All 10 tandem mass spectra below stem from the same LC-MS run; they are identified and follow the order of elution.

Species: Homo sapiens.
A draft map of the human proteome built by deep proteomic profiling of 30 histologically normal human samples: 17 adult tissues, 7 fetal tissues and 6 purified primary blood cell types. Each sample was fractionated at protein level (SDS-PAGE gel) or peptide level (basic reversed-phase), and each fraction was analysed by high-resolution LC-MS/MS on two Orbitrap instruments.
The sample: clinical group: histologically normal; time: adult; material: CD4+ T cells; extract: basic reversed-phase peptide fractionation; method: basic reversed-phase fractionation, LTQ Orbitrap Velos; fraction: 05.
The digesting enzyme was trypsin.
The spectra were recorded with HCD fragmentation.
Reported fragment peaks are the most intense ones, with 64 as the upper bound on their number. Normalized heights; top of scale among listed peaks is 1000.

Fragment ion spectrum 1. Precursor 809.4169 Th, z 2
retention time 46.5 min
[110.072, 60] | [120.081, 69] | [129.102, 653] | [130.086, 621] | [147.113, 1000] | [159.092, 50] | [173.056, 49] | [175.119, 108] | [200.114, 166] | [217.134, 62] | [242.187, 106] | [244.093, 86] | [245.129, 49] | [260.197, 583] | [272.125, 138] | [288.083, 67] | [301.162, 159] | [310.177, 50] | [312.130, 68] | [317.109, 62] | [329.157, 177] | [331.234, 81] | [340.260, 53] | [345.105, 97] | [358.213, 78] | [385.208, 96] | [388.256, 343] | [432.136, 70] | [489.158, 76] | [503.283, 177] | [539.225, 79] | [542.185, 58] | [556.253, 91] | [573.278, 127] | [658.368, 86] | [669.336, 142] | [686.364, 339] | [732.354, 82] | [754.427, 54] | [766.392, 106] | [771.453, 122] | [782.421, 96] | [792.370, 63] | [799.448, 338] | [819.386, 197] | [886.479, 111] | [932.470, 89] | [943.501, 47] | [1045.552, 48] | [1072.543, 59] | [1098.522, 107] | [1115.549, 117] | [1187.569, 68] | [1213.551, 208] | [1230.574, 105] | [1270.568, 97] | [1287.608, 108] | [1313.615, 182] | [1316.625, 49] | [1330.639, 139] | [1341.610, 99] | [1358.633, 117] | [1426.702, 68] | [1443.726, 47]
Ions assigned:
mz,ion
120.08,imm F
129.10,y1-H2O
130.09,y1-NH3
147.11,y1
173.06,int. GD
200.11,b1
217.13,int. PF-CO
242.19,y2-H2O
244.09,int. DGA
245.13,int. PF
260.20,y2
288.08,int. GDD
301.16,a2
312.13,b2-NH3
317.11,int. SGGD
329.16,b2
331.23,y3
345.11,int. GGDD
358.21,int. PFL
388.26,y4
503.28,y5
556.25,b4-NH3
573.28,b4
658.37,a5
669.34,b5-NH3
686.36,b5
732.35,y8
771.45,a6
782.42,b6-NH3
799.45,b6
819.39,y9
886.48,b7
932.47,y10
943.50,b8
1045.55,y11
1098.52,b10-NH3
1115.55,b10
1213.55,b11-NH3
1230.57,b11
1270.57,b12-NH3
1287.61,b12
1330.64,a13
1341.61,b13-NH3
1358.63,b13
Candidate: [Carbamyl]-REPFLLSGGDDGALK
Reliability: firm
Not ruled out: -
Chemical formula: C70H112N20O24 | Calculated monoisotopic mass: 1616.8158 Da | Error: +2.1 ppm | Intensity explained: 84% | Bond coverage: 12 of 14 | From protein: Glutamate-rich WD repeat-containing protein 1 (GRWD1, Q9BQ67) | Residues: 319-333 | Observed mass: 1616.819 Da | Order not fixed by the main ion series: P3-F4, G9-D10

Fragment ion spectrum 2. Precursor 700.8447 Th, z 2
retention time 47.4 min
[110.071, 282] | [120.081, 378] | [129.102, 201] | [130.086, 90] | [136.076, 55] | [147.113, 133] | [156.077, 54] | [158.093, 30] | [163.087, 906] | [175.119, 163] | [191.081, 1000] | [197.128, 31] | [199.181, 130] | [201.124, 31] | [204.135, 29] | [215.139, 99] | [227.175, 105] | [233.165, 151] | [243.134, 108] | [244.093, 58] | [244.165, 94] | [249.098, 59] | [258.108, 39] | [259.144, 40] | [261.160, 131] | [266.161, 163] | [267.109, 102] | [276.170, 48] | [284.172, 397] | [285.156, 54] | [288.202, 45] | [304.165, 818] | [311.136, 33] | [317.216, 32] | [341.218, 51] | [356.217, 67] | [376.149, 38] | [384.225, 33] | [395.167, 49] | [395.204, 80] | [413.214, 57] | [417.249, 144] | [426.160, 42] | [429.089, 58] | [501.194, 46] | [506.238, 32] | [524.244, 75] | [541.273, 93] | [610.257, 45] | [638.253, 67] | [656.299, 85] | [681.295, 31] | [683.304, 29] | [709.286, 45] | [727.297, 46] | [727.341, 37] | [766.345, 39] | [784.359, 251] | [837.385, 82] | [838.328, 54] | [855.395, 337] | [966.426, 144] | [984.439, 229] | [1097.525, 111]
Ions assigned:
mz,ion
110.07,imm H
120.08,imm F
129.10,y1-H2O
130.09,y1-NH3
147.11,y1
163.09,a1
191.08,b1
199.18,int. LL-CO
215.14,int. LE-CO
227.18,int. LL
243.13,int. LE
244.09,int. DQ
249.10,int. EH-H2O
258.11,int. QE
266.16,y2-H2O
267.11,int. EH
276.17,a2
284.17,y2
304.17,b2
356.22,int. LLE
395.17,int. QEH
395.20,y3-H2O
413.21,y3
417.25,b3
524.24,y4-NH3
541.27,y4
656.30,y5
727.34,y6
766.35,y7-H2O
784.36,y7
837.39,y8-H2O
855.40,y8
966.43,y9-H2O
984.44,y9
1097.53,y10
Candidate: [Carbamyl]-FLLEAGADQEHK
Reliability: firm
Not ruled out: -
Chemical formula: C61H93N17O21 | Calculated monoisotopic mass: 1399.6732 Da | Error: +1.2 ppm | Intensity explained: 81% | Bond coverage: 11 of 11 | Observed mass: 1399.675 Da | Order not fixed by the main ion series: none

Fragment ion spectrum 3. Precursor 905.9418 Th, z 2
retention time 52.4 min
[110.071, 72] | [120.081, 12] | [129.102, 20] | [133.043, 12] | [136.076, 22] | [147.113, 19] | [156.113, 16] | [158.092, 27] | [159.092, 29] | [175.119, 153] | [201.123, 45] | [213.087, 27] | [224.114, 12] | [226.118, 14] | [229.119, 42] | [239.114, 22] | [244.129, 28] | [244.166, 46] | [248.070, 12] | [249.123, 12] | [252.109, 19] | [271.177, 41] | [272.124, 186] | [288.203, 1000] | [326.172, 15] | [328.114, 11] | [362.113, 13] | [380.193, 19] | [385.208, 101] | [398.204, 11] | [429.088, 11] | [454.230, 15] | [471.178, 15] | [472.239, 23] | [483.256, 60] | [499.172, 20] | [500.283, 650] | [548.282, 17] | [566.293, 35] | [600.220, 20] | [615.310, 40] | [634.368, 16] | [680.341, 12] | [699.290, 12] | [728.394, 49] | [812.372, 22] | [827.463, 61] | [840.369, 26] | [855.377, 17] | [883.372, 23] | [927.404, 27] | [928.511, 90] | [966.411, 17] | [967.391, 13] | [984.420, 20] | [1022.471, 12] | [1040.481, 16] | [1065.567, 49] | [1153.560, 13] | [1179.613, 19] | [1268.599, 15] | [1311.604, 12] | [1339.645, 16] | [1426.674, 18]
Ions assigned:
mz,ion
110.07,imm H
133.04,imm C(cam)
158.09,y1-NH3
175.12,y1
201.12,int. LS
213.09,int. DP
224.11,int. NH-CO
229.12,int. LD
239.11,int. HT
244.13,a2
248.07,int. SC[Carbamidomethyl]
252.11,int. NH
271.18,y2-NH3
272.12,b2
288.20,y2
326.17,int. LDP
328.11,int. DPD
362.11,int. SC[Carbamidomethyl]N
385.21,b3
454.23,b4-H2O
472.24,b4
483.26,y4-NH3
499.17,int. SC[Carbamidomethyl]NH
500.28,y4
615.31,y5
728.39,y6
827.46,y7
855.38,a7
883.37,b7
928.51,y8
966.41,b8-H2O
967.39,b8-NH3
984.42,b8
1065.57,y9
1179.61,y10
1311.60,b11
1339.65,y11
1426.67,y12
Candidate: [Carbamyl]-DLLSC[Carbamidomethyl]NHTVLDPDLR
Reliability: firm
Not ruled out: -
Chemical formula: C75H123N23O27S | Calculated monoisotopic mass: 1809.8679 Da | Error: +0.6 ppm | Intensity explained: 86% | Bond coverage: 12 of 14 | From protein: Protein SDA1 homolog (SDAD1, Q9NVU7) | Residues: 83-97 | Observed mass: 1809.869 Da | Order not fixed by the main ion series: D1-L2, P12-D13

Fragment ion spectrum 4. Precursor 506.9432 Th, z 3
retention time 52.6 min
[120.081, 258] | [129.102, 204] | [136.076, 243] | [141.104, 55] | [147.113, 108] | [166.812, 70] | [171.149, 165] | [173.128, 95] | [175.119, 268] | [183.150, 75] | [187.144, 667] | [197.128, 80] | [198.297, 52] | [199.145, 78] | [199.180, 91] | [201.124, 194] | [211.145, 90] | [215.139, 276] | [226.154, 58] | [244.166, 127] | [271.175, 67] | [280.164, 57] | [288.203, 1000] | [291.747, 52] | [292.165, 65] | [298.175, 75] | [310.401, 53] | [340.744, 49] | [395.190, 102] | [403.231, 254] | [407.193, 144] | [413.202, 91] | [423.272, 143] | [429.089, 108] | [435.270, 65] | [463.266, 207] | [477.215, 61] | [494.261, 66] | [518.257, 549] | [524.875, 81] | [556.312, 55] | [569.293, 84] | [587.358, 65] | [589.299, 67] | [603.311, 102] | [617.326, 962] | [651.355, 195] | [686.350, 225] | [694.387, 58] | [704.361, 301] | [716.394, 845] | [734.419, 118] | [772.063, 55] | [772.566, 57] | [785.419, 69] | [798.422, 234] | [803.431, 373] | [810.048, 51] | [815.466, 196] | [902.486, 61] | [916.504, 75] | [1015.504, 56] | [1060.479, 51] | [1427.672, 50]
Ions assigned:
mz,ion
136.08,imm Y
171.15,int. VV-CO
173.13,int. VT-CO
175.12,y1
197.13,int. PV
199.15,int. VV
201.12,int. VT
271.18,y2-NH3
280.16,int. PVT-H2O
288.20,y2
292.17,b2
298.18,int. PVT
403.23,y3
407.19,b3
413.20,int. DPVT
518.26,y4
603.31,b5
617.33,y5
686.35,b6-H2O
704.36,b6
716.39,y6
785.42,b7-H2O
803.43,b7
815.47,y7
916.50,y8
Candidate: YKDPVTVVVDDLR
Reliability: firm
Not ruled out: -
Chemical formula: C68H111N17O22 | Calculated monoisotopic mass: 1517.8090 Da | Error: -0.8 ppm | Intensity explained: 60% | Bond coverage: 10 of 12 | From protein: Arf-GAP with coiled-coil, ANK repeat and PH domain-containing protein 1 (ACAP1, Q15027) | Residues: 301-313 | Observed mass: 1517.808 Da | Order not fixed by the main ion series: Y1-K2, P4-V5

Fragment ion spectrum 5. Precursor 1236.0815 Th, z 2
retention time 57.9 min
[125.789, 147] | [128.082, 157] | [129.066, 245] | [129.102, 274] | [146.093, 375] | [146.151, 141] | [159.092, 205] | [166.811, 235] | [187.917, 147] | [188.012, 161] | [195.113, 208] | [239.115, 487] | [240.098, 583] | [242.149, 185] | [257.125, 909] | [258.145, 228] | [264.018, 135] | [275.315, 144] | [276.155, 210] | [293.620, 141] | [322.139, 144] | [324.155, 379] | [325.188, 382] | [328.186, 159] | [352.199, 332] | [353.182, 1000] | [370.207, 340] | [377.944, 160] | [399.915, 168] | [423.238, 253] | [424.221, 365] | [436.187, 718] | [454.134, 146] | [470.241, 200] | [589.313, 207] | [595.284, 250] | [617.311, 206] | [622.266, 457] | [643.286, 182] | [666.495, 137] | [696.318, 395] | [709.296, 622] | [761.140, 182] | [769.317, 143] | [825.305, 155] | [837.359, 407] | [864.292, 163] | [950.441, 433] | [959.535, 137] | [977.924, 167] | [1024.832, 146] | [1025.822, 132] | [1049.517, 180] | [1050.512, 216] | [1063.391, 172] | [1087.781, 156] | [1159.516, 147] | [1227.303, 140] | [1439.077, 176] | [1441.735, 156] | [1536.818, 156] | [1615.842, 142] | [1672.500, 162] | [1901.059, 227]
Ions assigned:
mz,ion
129.07,int. AG
129.10,y1-H2O
159.09,imm W
195.11,int. PP
239.12,b2-H2O
240.10,b2-NH3
242.15,int. QL
257.13,b2
258.15,y2-H2O
276.16,y2
324.16,int. PPE
328.19,int. LDV
352.20,b3-H2O
353.18,b3-NH3
370.21,b3
423.24,b4-H2O
424.22,b4-NH3
436.19,y3
595.28,b6-H2O
622.27,y4
709.30,y5
837.36,y6
950.44,y7
1049.52,y8
1050.51,y8 iso1
Candidate: QQLAGN[Deamidated]GGPPEGSLDVLQSWC[Carbamidomethyl]EK
Reliability: good
Not ruled out: -
Chemical formula: C105H163N29O38S | Calculated monoisotopic mass: 2470.1435 Da | Error: +2.0 ppm | Intensity explained: 58% | Bond coverage: 9 of 22 | Observed mass: 2470.148 Da | Order not fixed by the main ion series: A4-D15, E22-K23

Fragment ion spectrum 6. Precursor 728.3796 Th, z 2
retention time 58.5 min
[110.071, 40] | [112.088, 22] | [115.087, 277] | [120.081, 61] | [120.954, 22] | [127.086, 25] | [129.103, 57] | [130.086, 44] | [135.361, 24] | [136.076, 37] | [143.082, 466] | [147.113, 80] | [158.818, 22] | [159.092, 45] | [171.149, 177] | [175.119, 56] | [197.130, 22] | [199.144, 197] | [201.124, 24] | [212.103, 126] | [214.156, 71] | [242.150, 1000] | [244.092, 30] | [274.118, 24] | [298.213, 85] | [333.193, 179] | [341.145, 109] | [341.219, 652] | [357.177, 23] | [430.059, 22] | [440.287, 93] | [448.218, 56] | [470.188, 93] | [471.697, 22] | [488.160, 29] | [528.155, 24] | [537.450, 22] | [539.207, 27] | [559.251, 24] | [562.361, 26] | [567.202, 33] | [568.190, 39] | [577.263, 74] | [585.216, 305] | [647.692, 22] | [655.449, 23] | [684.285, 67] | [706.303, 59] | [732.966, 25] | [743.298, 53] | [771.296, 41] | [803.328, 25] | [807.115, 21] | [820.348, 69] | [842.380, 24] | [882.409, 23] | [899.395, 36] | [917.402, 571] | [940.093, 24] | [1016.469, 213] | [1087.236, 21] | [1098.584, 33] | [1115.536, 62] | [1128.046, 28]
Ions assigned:
mz,ion
115.09,a1
129.10,y1-H2O
130.09,y1-NH3
143.08,b1
147.11,y1
159.09,imm W
171.15,int. VV-CO
197.13,int. VP
199.14,int. VV
212.10,int. PN
214.16,a2
242.15,b2
244.09,int. NE
298.21,int. VVV
333.19,y2
341.15,int. PNE
341.22,b3
440.29,b4
448.22,y3
470.19,int. PNEE
488.16,int. NEED
559.25,y4-H2O
577.26,y4
585.22,int. PNEED
706.30,y5
771.30,int. PNEEDW
803.33,y6-NH3
820.35,y6
899.40,y7-H2O
917.40,y7
1016.47,y8
1115.54,y9
Candidate: [Carbamyl]-VVVVVPNEEDWK
Reliability: firm
Not ruled out: -
Chemical formula: C66H102N16O21 | Calculated monoisotopic mass: 1454.7405 Da | Error: +2.8 ppm | Intensity explained: 85% | Bond coverage: 11 of 11 | From protein: Heterogeneous nuclear ribonucleoprotein U-like protein 2 (HNRNPUL2, Q1KMD3) | Residues: 559-570 | Observed mass: 1454.745 Da | Order not fixed by the main ion series: none

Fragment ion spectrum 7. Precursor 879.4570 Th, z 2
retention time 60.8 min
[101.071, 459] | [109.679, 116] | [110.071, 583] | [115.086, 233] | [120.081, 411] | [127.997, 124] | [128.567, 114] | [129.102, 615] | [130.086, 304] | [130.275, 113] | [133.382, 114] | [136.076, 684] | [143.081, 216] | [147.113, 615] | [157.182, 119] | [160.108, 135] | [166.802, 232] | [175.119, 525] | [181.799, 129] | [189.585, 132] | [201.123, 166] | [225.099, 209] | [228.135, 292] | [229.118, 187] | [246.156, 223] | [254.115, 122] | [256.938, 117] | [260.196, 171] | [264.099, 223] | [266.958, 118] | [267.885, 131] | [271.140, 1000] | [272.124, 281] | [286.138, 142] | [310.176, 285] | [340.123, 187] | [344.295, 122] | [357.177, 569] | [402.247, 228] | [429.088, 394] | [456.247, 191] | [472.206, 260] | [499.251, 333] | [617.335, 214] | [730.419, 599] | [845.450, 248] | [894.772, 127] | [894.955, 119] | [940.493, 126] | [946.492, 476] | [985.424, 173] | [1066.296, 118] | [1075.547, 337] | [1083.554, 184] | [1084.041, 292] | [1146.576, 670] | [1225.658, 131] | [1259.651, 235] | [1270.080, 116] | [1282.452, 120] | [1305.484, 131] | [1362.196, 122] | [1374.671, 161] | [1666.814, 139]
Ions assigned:
mz,ion
101.07,imm Q
115.09,a1
143.08,b1
175.12,y1
228.14,int. GVA
246.16,y2
254.12,b2-NH3
271.14,b2
357.18,int. QLD
402.25,y4
499.25,b4
617.34,y6
730.42,y7
845.45,y8
946.49,y9
1075.55,y10
1146.58,y11
1259.65,y12
1374.67,y13
Candidate: [Carbamyl]-VQLDLAETDLSQGVAR
Reliability: firm
Not ruled out: -
Chemical formula: C73H124N22O28 | Calculated monoisotopic mass: 1756.8955 Da | Error: +2.2 ppm | Intensity explained: 43% | Bond coverage: 13 of 15 | From protein: Extended synaptotagmin-1 (ESYT1, Q9BSJ8) | Residues: 1076-1091 | Observed mass: 1756.899 Da | Order not fixed by the main ion series: S11-Q12, G13-V14

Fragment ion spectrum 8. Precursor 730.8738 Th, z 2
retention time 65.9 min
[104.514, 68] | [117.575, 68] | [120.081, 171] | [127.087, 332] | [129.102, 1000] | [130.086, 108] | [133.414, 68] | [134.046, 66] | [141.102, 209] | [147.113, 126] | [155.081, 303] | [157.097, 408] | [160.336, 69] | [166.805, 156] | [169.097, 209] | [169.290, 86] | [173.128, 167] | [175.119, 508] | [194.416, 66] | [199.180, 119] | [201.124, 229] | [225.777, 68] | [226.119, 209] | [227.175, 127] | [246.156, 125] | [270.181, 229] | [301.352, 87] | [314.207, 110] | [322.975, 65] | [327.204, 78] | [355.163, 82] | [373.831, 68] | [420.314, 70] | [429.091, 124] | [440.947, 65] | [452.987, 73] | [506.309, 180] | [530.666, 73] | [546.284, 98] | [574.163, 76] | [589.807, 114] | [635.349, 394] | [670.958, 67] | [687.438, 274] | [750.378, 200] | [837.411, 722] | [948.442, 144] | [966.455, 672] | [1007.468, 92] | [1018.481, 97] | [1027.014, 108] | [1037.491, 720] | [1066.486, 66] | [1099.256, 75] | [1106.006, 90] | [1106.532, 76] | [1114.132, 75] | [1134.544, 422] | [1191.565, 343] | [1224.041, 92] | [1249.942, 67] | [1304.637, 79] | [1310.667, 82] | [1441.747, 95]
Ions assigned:
mz,ion
120.08,imm F
127.09,int. GP-CO
129.10,a1
141.10,int. PA-CO
155.08,int. GP
157.10,b1
169.10,int. PA
175.12,y1
226.12,int. GPA
246.16,y2
270.18,b2
327.20,b3
355.16,int. GPAE
506.31,y4
635.35,y5
750.38,y6
837.41,y7
948.44,y8-H2O
966.46,y8
1037.49,y9
1134.54,y10
1191.57,y11
1304.64,y12
Candidate: [Carbamyl]-ILGPAESDEFLAR
Reliability: firm
Not ruled out: -
Chemical formula: C64H101N17O22 | Calculated monoisotopic mass: 1459.7307 Da | Error: +1.6 ppm | Intensity explained: 66% | Bond coverage: 11 of 12 | From protein: E3 ubiquitin-protein ligase UBR4 (UBR4, Q5T4S7) | Residues: 1337-1349 | Observed mass: 1459.733 Da | Order not fixed by the main ion series: F10-L11

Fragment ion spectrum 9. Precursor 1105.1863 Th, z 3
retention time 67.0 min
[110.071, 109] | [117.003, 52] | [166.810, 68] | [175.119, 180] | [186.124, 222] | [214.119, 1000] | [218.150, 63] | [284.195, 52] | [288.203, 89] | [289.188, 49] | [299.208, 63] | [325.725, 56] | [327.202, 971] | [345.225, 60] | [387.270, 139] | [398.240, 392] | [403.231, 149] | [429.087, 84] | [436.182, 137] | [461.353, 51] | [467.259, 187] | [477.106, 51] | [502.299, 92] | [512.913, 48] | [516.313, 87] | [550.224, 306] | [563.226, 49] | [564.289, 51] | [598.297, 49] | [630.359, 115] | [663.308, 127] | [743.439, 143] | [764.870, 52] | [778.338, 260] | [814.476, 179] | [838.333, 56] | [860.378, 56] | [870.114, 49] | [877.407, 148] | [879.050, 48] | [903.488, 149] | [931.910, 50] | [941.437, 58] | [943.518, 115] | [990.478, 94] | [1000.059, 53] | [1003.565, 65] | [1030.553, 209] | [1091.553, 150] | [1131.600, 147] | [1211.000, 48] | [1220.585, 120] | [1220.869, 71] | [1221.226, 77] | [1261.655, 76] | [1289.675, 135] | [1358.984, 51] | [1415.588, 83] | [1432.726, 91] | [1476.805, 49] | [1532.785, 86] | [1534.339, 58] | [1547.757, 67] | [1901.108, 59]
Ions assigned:
mz,ion
110.07,imm H
175.12,y1
186.12,a2
214.12,b2
284.20,int. VLA
288.20,y2
299.21,a3
327.20,b3
387.27,y3
398.24,b4
467.26,b5-H2O
502.30,y4
598.30,b6-H2O
630.36,y5
743.44,y6
814.48,y7
943.52,y8
1030.55,y9
1131.60,y10
1289.68,y12
Candidate: [Carbamyl]-AVLASMDNENMHTPDIGGQGTTSEAIQDVIR
Reliability: good
Not ruled out: -
Chemical formula: C135H221N41O52S2 | Calculated monoisotopic mass: 3312.5351 Da | Error: +0.6 ppm | Intensity explained: 55% | Bond coverage: 14 of 30 | From protein: Isocitrate dehydrogenase [NAD] subunit gamma, mitochondrial (IDH3G, P51553) | Residues: 351-381 | Observed mass: 3312.537 Da | Order not fixed by the main ion series: A1-V2, S5-Q19, G20-T21

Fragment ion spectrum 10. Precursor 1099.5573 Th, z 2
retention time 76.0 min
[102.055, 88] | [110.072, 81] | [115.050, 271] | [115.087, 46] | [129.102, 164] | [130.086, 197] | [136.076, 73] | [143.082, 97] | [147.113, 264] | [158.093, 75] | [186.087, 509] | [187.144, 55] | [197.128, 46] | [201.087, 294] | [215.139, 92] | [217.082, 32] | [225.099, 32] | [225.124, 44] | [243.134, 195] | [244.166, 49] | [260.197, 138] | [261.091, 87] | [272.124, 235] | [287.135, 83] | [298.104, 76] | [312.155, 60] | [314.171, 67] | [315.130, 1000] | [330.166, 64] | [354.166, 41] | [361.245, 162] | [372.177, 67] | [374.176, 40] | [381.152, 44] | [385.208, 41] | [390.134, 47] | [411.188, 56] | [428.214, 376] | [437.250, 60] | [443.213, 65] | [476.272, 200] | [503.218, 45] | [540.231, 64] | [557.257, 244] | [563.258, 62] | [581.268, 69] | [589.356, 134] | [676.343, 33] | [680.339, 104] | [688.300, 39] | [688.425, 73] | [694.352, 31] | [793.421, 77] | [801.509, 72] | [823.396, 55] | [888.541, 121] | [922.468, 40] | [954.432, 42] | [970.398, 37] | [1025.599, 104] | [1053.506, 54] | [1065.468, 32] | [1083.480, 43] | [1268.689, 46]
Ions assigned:
mz,ion
102.06,imm E
110.07,imm H
115.05,b1
129.10,y1-H2O
130.09,y1-NH3
147.11,y1
158.09,a2
186.09,b2
187.14,int. TL-CO
197.13,int. TL-H2O
201.09,int. AE
215.14,int. TL
217.08,int. DT
225.10,int. HS
225.12,int. EL-H2O
243.13,int. EL
260.20,y2
261.09,int. EM
287.14,a3
312.16,int. IDT-H2O
314.17,int. AEL
315.13,b3
330.17,int. IDT
354.17,int. ELE-H2O
361.25,y3
372.18,int. ELE
374.18,int. LEM
381.15,int. NEH
390.13,int. EME
428.21,b4
437.25,int. HSLV
443.21,int. AELE
476.27,y4
503.22,int. ELEM
557.26,b5
589.36,y5
688.30,b6
688.43,y6
801.51,y7
888.54,y8
1025.60,y9
1268.69,y11
Candidate: [Carbamyl]-AAELEMELNEHSLVIDTLK
Reliability: firm
Not ruled out: -
Chemical formula: C94H156N24O34S | Calculated monoisotopic mass: 2197.0936 Da | Error: +2.9 ppm | Intensity explained: 81% | Bond coverage: 16 of 18 | From protein: Prefoldin subunit 2 (PFDN2, Q9UHV9) | Residues: 44-62 | Observed mass: 2197.100 Da | Order not fixed by the main ion series: E7-L8, N9-E10